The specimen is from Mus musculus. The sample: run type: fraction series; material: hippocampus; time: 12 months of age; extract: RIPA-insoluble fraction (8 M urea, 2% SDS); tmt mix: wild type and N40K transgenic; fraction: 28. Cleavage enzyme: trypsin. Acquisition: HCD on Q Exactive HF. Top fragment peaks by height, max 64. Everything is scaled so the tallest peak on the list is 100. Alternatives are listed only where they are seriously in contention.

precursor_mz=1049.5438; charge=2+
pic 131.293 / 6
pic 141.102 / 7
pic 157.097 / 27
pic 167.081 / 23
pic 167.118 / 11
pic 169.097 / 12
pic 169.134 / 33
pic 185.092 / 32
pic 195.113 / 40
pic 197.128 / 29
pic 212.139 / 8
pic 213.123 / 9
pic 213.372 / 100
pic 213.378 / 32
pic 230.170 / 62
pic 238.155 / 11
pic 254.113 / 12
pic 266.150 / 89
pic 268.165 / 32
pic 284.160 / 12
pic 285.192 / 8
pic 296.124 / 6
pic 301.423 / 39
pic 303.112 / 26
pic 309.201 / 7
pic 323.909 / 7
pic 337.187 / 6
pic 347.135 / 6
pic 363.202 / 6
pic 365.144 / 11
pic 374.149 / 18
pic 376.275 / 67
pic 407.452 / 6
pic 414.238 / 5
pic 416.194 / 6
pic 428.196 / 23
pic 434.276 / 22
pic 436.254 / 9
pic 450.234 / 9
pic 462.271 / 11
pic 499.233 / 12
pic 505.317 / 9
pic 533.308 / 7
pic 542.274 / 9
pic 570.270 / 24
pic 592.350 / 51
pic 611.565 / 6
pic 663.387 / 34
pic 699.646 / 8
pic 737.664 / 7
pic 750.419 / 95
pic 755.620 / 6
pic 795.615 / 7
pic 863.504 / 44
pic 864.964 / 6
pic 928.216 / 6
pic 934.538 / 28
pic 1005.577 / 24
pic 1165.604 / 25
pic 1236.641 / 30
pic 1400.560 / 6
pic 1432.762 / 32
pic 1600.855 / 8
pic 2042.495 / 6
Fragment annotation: tag ion at 230.17; int(PPA) at 266.15; int(APV) at 268.17; b(3)-H2O at 296.12; int(AC[+57.0215]A) at 303.11; int(PPAP) at 363.20; int(AC[+57.0215]AA) at 374.15; y(1) at 376.28; int(C[+57.0215]AAI) at 416.19; int(PVAC[+57.0215]) at 428.20; int(PAPVA) at 436.25; int(PSPPA) at 450.23; int(PPAPV) at 462.27; int(PVAC[+57.0215]A) at 499.23; y(2) at 505.32; int(PPAPVA) at 533.31; int(PVAC[+57.0215]AA) at 570.27; y(3) at 592.35; y(4) at 663.39; y(5) at 750.42; y(6) at 863.50; y(7) at 934.54; y(8) at 1005.58; y(9) at 1165.60; y(10) at 1236.64; y(12) at 1432.76; y(14) at 1600.86
ID: [+42.0106]-SSPSPPAPVAC[+57.0215]AAISASEK[+229.1629] (prob. 0.99)
Modified residues: acetylation on the N-terminus, carbamidomethylation on C11 and a TMT 6/10/11-plex tag on K19; Theoretical neutral mass: 2097.0615 Da; Precursor mass error: +5.5 ppm; Explained intensity: 57%; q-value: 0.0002; Species: Mus musculus; Measured neutral mass: 2097.073 Da; Residues whose order the peaks leave open: S1-P5, P6-A7, P8-V9